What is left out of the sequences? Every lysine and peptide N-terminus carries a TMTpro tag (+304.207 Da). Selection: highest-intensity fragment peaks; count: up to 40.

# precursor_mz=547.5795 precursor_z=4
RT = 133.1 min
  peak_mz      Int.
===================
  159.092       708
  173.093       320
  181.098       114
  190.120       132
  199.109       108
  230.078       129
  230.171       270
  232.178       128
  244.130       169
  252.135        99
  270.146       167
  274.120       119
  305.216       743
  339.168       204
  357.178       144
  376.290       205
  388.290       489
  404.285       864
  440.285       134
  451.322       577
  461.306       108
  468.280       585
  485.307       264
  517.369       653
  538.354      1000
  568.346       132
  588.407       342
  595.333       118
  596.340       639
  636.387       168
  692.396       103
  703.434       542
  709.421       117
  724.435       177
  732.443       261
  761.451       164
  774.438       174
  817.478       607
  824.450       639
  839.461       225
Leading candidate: VIADNVKDWSK
Confidence in the match: 0.99
Lower-ranked matches: none close
Mods: only the fixed ones | Elemental formula: C81[13C]21H166N18[15N]6O27 | Monoisotopic mass: 2186.2881 Da | Precursor mass error: +0.4 ppm | Explained intensity: 58% | Bond coverage: 10 of 10 | Protein: Triosephosphate isomerase (Tpi1, P17751) | Position in protein: 150-160 | Protein's organism: Mus musculus
Assignments: y2+ = 538.35, b1+ = 404.29, tag ion = 305.22, W immonium = 159.09, b2+ = 517.37, b5+ = 817.48, y1+ = 451.32, b4+ = 703.43, b3+ = 588.41, b8++ = 732.44, y4+ = 839.46, a1+ = 376.29, y3+ = 724.44, y5++ = 636.39, DNVK internal = 761.45, DN internal = 230.08, WS internal = 274.12

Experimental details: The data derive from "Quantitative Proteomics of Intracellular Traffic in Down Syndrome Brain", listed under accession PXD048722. Species of origin: Mus musculus. Conditions of this sample: strain: Ts65Dn x B6C3F1 offspring; material: cerebral cortex synaptic fraction; extract: Triton-insoluble synaptic fraction. Enzyme used for proteolysis: trypsin. Run on Orbitrap Fusion.